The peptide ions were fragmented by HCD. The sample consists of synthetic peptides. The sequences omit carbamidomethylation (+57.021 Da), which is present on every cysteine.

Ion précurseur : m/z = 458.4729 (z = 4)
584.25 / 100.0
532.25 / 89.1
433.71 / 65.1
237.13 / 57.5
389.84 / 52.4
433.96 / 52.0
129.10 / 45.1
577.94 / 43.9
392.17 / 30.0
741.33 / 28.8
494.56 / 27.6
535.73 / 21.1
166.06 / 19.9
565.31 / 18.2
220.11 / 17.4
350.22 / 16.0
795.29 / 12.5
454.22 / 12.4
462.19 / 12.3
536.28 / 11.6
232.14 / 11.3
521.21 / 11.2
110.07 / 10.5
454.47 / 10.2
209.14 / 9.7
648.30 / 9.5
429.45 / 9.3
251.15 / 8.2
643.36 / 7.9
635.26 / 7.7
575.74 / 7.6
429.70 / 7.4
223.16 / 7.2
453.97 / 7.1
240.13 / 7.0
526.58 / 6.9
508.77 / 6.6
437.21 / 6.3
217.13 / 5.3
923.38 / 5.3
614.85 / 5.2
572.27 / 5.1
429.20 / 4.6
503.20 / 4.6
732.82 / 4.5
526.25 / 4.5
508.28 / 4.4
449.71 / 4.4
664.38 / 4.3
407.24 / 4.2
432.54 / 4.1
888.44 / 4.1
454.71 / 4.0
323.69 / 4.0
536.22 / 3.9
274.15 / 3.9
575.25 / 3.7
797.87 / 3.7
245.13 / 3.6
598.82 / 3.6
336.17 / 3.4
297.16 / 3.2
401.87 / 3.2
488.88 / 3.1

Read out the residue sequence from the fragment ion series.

Since the precursor at m/z 458.4729 has charge 4+, its neutral mass is 1829.862 Da.

y ladder from the C-terminus, baseline water + proton = 19.018:
y2 232.14: +213.12 = a gap that fits G + R, or N + V (order open)
y3 392.17: +160.03 = C(+57.02)
y4 521.21: +129.04 = E
y5 635.26: +114.05 = N
y6 795.29: +160.03 = C(+57.02)
y7 923.38: +128.09 = K
Beyond the last y ion, up to the whole peptide (MH+): 907.49 = an unread stretch

From the N-terminus, the b series, with one proton (1.007) as its origin:
b2 237.13: +236.12 = a gap that fits H + V (order open)
b3 350.22: +113.09 = L/I
b4 407.24: +57.02 = G
b5 536.28: +129.04 = E
b6 664.38: +128.10 = K

b 664.38 plus y 923.38 differs from the neutral mass plus two protons by 244.12 = a gap that fits F + P, or L/I + M (order open)

What the steps support is [236.12]LGEK[244.12]KCNEC[213.12]; they leave the rest open. Each L may be isoleucine.

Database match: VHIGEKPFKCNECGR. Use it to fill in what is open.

The gap of 236.12 is VH, calculated 236.127.
The gap of 244.12 is PF, calculated 244.121.
The gap of 213.12 is GR, calculated 213.123.
The peptide's calculated mass is 1829.867 Da.

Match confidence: 99%
What each peak is: y2 (232.14); y3 (392.17); y4 (521.21); y5 (635.26); y6 (795.29); y7 (923.38); y7^2 (462.19); y8^2 (535.73); y9^2 (584.25); y9^3 (389.84); y10^2 (648.30); y10^3 (432.54); y12^2 (741.33); y12^3 (494.56); y13^2 (797.87); y13^3 (532.25); y14^3 (577.94); y14^4 (433.71); b2 (237.13); b3 (350.22); b4 (407.24); b5 (536.28); b6 (664.38); b10^2 (598.82); y4-18 (503.20); y9-18^2 (575.25); y9-17^2 (575.74); y12-17^2 (732.82); b6-18^2 (323.69); a2 (209.14); a5 (508.28); prec-18^4 (453.97); prec-17^4 (454.22); internal PF-28 (217.13); internal HI-28 (223.16); internal PF (245.13); internal HI (251.15); internal HIGE (437.21); Imm-H (110.07); y14^4 isotope (433.96); prec-17^4 isotope (454.47)